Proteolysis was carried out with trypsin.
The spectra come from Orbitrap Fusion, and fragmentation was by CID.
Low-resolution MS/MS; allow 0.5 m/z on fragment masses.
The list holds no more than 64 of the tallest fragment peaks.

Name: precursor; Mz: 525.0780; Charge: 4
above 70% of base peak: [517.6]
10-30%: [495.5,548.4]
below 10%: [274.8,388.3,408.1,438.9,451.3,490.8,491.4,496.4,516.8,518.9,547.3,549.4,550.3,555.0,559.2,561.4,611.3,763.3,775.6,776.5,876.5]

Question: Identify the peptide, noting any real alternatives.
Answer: [TMTpro]-TPEMIIQK[TMTpro]PK[TMTpro] (prob. 99%)

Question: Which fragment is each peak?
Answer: y(2) at 548.4, y(2)^2 at 274.8, y(3)^2 at 490.8, y(4)^2 at 555.0, b(5) at 876.5, b(5)^2 at 438.9, b(6)^2 at 495.5, b(8)^2 at 775.6, b(8)^3 at 517.6, y(2) isotope at 549.4

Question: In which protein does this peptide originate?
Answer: Neuroblast differentiation-associated protein AHNAK (AHNAK, Q09666), residues 490 to 499.

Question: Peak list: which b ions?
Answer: b5, b6 and b8.